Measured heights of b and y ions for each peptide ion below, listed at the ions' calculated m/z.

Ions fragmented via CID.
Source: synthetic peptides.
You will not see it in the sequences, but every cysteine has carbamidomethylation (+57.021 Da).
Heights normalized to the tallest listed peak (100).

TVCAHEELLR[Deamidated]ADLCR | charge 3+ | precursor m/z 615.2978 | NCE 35
- 201.12 (3) b2;
- 317.65 (3) y5²⁺;
- 335.15 (15) y2;
- 396.20 (15) y6²⁺;
- 448.23 (19) y3;
- 452.74 (11) y7²⁺;
- 470.71 (6) b8²⁺;
- 509.28 (5) y8²⁺;
- 527.26 (44) b9²⁺;
- 563.26 (57) y4;
- 569.25 (1) b5;
- 573.80 (3) y9²⁺;
- 605.80 (29) b10²⁺;
- 634.30 (100) y5;
- 641.32 (16) b11²⁺;
- 698.29 (9) b6;
- 742.37 (3) y12²⁺;
- 755.37 (9) b13²⁺;
- 791.38 (24) y6;
- 822.39 (39) y13²⁺;
- 827.34 (8) b7;
- 835.39 (8) b14²⁺;
- 904.47 (2) y7;
- 940.42 (28) b8;
- 1053.50 (25) b9

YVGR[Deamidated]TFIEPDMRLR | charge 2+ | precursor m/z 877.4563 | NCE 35
- 263.14 (3) b2;
- 288.20 (2) y2;
- 320.16 (3) b3;
- 419.73 (23) b7²⁺;
- 444.30 (1) y3;
- 515.28 (15) y8²⁺;
- 532.77 (2) b9²⁺;
- 575.34 (100) y4;
- 588.81 (8) y9²⁺;
- 639.34 (21) y10²⁺;
- 690.37 (10) y5;
- 717.88 (3) y11²⁺;
- 725.36 (8) b6;
- 746.39 (17) y12²⁺;
- 787.42 (53) y6;
- 790.40 (6) b13²⁺;
- 795.92 (5) y13²⁺;
- 838.45 (23) b7;
- 916.47 (14) y7;
- 1029.55 (4) y8;
- 1176.62 (4) y9;
- 1179.57 (14) b10;
- 1277.67 (7) y10;
- 1466.71 (2) b12;
- 1579.79 (3) b13;
- 1590.84 (1) y13

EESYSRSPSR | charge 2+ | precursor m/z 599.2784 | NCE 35
- 175.12 (3) y1;
- 259.09 (4) b2;
- 262.15 (1) y2;
- 301.67 (1) y5²⁺;
- 345.19 (3) y6²⁺;
- 359.20 (12) y3;
- 426.72 (5) y7²⁺;
- 446.24 (22) y4;
- 470.24 (100) y8²⁺;
- 534.76 (77) y9²⁺;
- 752.32 (5) b6;
- 839.35 (5) b7;
- 936.41 (1) b8;
- 939.46 (1) y8;
- 1023.44 (11) b9

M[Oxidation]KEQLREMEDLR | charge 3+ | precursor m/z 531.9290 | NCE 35
- 175.12 (2) y1;
- 276.14 (2) b2;
- 288.20 (52) y2;
- 403.23 (1) y3;
- 405.18 (2) b3;
- 474.73 (2) y7²⁺;
- 595.30 (4) y9²⁺;
- 596.28 (2) b9²⁺;
- 653.79 (100) b10²⁺;
- 659.82 (16) y10²⁺;
- 723.87 (2) y11²⁺;
- 792.36 (1) y6

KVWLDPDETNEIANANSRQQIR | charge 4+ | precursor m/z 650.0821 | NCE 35
- 394.23 (1) y6²⁺;
- 414.25 (2) b3;
- 424.24 (1) y11³⁺;
- 451.25 (3) y7²⁺;
- 486.77 (3) y8²⁺;
- 492.25 (3) b8²⁺;
- 505.27 (5) y13³⁺;
- 527.33 (9) b4;
- 538.95 (7) y14³⁺;
- 542.77 (8) b9²⁺;
- 544.32 (18) y4;
- 579.31 (100) y10²⁺;
- 581.96 (2) y15³⁺;
- 599.79 (8) b10²⁺;
- 635.85 (28) y11²⁺;
- 642.36 (15) b5;
- 664.31 (12) b11²⁺;
- 685.34 (5) b18³⁺;
- 691.00 (3) y18³⁺;
- 700.42 (24) y5;
- 720.85 (22) b12²⁺;
- 756.37 (6) b13²⁺;
- 757.40 (20) y13²⁺;
- 790.72 (2) y20³⁺;
- 807.92 (8) y14²⁺;
- 813.39 (1) b14²⁺;
- 854.44 (3) b7;
- 872.44 (3) y15²⁺;
- 929.95 (1) y16²⁺;
- 983.48 (4) b8;
- 1084.53 (3) b9

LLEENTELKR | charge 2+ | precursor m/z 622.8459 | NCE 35
- 227.18 (18) b2;
- 303.21 (6) y2;
- 356.22 (8) b3;
- 380.72 (9) y6²⁺;
- 416.30 (22) y3;
- 445.24 (9) y7²⁺;
- 485.26 (10) b4;
- 509.76 (100) y8²⁺;
- 535.79 (3) b9²⁺;
- 545.34 (14) y4;
- 566.30 (66) y9²⁺;
- 599.30 (8) b5;
- 646.39 (24) y5;
- 700.35 (4) b6;
- 760.43 (49) y6;
- 829.39 (5) b7;
- 889.47 (59) y7;
- 942.48 (3) b8;
- 1018.52 (93) y8;
- 1070.57 (7) b9;
- 1131.60 (3) y9

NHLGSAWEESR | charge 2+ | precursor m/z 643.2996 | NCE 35
- 252.11 (37) b2;
- 255.13 (1) b5²⁺;
- 262.15 (11) y2;
- 365.19 (35) b3;
- 383.69 (1) b7²⁺;
- 391.19 (11) y3;
- 422.21 (6) b4;
- 461.21 (1) y8²⁺;
- 509.25 (2) b5;
- 512.73 (1) b9²⁺;
- 520.24 (20) y4;
- 580.28 (6) b6;
- 586.28 (12) y10²⁺;
- 706.32 (16) y5;
- 766.36 (3) b7;
- 777.35 (10) y6;
- 864.38 (20) y7;
- 895.41 (5) b8;
- 921.41 (100) y8;
- 1024.45 (11) b9;
- 1034.49 (75) y9;
- 1111.48 (2) b10;
- 1171.55 (1) y10

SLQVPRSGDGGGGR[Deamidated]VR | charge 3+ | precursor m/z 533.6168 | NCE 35
- 201.12 (10) b2;
- 329.18 (17) b3;
- 330.18 (3) y7²⁺;
- 387.70 (1) y8²⁺;
- 428.25 (23) b4;
- 459.72 (1) y10²⁺;
- 470.75 (3) b9²⁺;
- 488.29 (2) y4;
- 499.26 (2) b10²⁺;
- 525.30 (5) b5;
- 527.77 (2) b11²⁺;
- 545.32 (2) y5;
- 586.30 (100) y12²⁺;
- 602.34 (2) y6;
- 635.83 (52) y13²⁺;
- 659.36 (5) y7;
- 699.86 (66) y14²⁺

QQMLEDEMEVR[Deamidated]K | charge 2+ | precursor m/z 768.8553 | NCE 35
- 257.12 (4) b2;
- 304.20 (33) y2;
- 388.16 (24) b3;
- 403.27 (38) y3;
- 501.25 (9) b4;
- 532.31 (43) y4;
- 575.28 (5) y9²⁺;
- 630.29 (14) b5;
- 640.80 (15) y10²⁺;
- 663.35 (47) y5;
- 695.80 (6) b11²⁺;
- 704.83 (35) y11²⁺;
- 745.32 (22) b6;
- 792.39 (54) y6;
- 874.36 (20) b7;
- 907.42 (89) y7;
- 1005.40 (5) b8;
- 1036.46 (100) y8;
- 1134.44 (11) b9;
- 1149.55 (39) y9;
- 1233.51 (21) b10;
- 1280.59 (39) y10;
- 1390.60 (23) b11;
- 1408.64 (3) y11

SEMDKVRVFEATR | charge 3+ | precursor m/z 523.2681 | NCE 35
- 175.12 (1) y1;
- 217.08 (12) b2;
- 347.20 (4) y3;
- 348.12 (1) b3;
- 423.71 (5) b7²⁺;
- 439.75 (8) y7²⁺;
- 463.15 (4) b4;
- 473.24 (2) b8²⁺;
- 476.25 (3) y4;
- 489.28 (14) y8²⁺;
- 546.78 (1) b9²⁺;
- 553.33 (24) y9²⁺;
- 611.30 (33) b10²⁺;
- 623.31 (3) y5;
- 646.82 (1) b11²⁺;
- 676.36 (100) y11²⁺;
- 690.31 (1) b6;
- 697.34 (1) b12²⁺;
- 722.38 (3) y6;
- 740.88 (2) y12²⁺

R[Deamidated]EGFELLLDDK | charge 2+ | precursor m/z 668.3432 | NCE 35
- 262.14 (24) y2;
- 287.14 (9) b2;
- 302.17 (1) y5²⁺;
- 310.64 (2) b5²⁺;
- 344.16 (3) b3;
- 358.71 (4) y6²⁺;
- 377.17 (60) y3;
- 423.72 (4) b7²⁺;
- 480.26 (3) b8²⁺;
- 490.25 (69) y4;
- 491.22 (18) b4;
- 525.28 (4) y9²⁺;
- 537.78 (3) b9²⁺;
- 589.80 (20) y10²⁺;
- 595.29 (14) b10²⁺;
- 603.33 (100) y5;
- 620.27 (21) b5;
- 716.42 (78) y6;
- 733.35 (3) b6;
- 845.46 (51) y7;
- 846.44 (28) b7;
- 959.52 (10) b8;
- 992.53 (9) y8;
- 1049.55 (71) y9;
- 1074.55 (16) b9;
- 1178.59 (10) y10;
- 1189.57 (6) b10

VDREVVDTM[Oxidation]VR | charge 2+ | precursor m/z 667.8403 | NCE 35
- 274.19 (1) y2;
- 371.20 (4) b3;
- 457.73 (40) b8²⁺;
- 482.74 (4) y8²⁺;
- 500.25 (2) b4;
- 522.27 (63) y4;
- 560.79 (64) y9²⁺;
- 599.31 (8) b5;
- 618.31 (2) y10²⁺;
- 698.38 (4) b6;
- 736.37 (5) y6;
- 813.41 (100) b7;
- 835.43 (4) y7;
- 914.46 (2) b8;
- 964.48 (6) y8;
- 1061.49 (3) b9;
- 1160.56 (3) b10

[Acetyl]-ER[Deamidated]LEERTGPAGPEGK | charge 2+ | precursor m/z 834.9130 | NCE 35
- 430.23 (2) y4;
- 487.25 (5) y5;
- 549.78 (2) y11²⁺;
- 614.30 (2) y12²⁺;
- 655.34 (4) y7;
- 668.83 (2) b12²⁺;
- 670.84 (7) y13²⁺;
- 712.36 (2) y8;
- 749.39 (8) y14²⁺;
- 813.41 (100) y9;
- 856.42 (1) b6;
- 957.46 (2) b7;
- 969.51 (4) y10;
- 1014.49 (2) b8;
- 1098.55 (3) y11;
- 1182.57 (5) b10;
- 1227.60 (2) y12;
- 1239.60 (2) b11;
- 1340.68 (2) y13;
- 1465.69 (3) b13;
- 1522.71 (1) b14

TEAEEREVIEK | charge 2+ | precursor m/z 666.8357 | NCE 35
- 231.10 (5) b2;
- 276.16 (45) y2;
- 302.13 (3) b3;
- 358.66 (5) b6²⁺;
- 387.23 (6) y6²⁺;
- 389.24 (100) y3;
- 423.19 (15) b7²⁺;
- 431.18 (6) b4;
- 451.75 (2) y7²⁺;
- 472.72 (4) b8²⁺;
- 488.31 (47) y4;
- 516.27 (4) y8²⁺;
- 529.26 (3) b9²⁺;
- 551.79 (11) y9²⁺;
- 560.22 (6) b5;
- 593.78 (18) b10²⁺;
- 616.31 (9) y10²⁺;
- 617.35 (77) y5;
- 716.32 (17) b6;
- 845.36 (20) b7;
- 944.43 (68) b8;
- 1031.54 (2) y8;
- 1057.52 (61) b9;
- 1186.56 (58) b10